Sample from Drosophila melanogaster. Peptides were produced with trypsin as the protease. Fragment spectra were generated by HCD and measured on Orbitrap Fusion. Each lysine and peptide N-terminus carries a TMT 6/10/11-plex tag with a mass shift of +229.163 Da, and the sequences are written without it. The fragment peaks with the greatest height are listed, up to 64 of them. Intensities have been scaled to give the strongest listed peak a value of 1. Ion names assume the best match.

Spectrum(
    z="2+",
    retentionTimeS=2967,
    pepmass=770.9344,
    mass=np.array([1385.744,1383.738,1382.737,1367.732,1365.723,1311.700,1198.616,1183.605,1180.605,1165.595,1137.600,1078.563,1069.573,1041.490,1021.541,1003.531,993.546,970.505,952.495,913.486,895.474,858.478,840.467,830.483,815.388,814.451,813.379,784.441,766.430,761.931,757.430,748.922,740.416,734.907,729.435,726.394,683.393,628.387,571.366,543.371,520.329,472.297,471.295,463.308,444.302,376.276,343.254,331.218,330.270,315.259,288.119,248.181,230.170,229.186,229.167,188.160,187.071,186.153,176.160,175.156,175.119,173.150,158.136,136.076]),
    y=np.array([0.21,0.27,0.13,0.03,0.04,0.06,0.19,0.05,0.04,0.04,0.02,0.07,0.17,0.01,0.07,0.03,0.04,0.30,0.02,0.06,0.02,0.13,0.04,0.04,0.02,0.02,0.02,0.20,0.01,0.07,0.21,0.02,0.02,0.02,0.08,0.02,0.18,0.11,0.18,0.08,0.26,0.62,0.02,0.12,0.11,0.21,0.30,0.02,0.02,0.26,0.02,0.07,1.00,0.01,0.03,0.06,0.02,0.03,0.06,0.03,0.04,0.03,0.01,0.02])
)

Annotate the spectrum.
| m/z | ion |
|---|---|
| 376.276 | y1 +K |
| 463.308 | y2 +S |
| 520.329 | y3 +G |
| 683.393 | y4 +Y |
| 784.441 | y5 +T |
| 913.486 | y6 +E |
| 970.505 | y7 +G |
| 1069.573 | y8 +V |
| 1198.616 | y9 +E |
| 343.254 | b1 +I |
| 472.297 | b2 +E |
| 571.366 | b3 +V |
| 628.387 | b4 +G |
| 757.430 | b5 +E |
| 858.478 | b6 +T |
| 1021.541 | b7 +Y |
| 1078.563 | b8 +G |
| 1165.595 | b9 +S |
| 766.430 | y5-H2O |
| 895.474 | y6-H2O |
| 952.495 | y7-H2O |
| 1180.605 | y9-H2O |
| 840.467 | b6-H2O |
| 1003.531 | b7-H2O |
| 315.259 | a1 |
| 444.302 | a2 |
| 543.371 | a3 |
| 729.435 | a5 |
| 830.483 | a6 |
| 993.546 | a7 |
| 1137.600 | a9 |
| 761.931 | prec-H2O^2+ |
| 187.071 | int. GE |
| 288.119 | int. GET |
| 136.076 | immonium Y |
| 230.170 | tag ion |

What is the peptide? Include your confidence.
IEVGETYGSK (99%)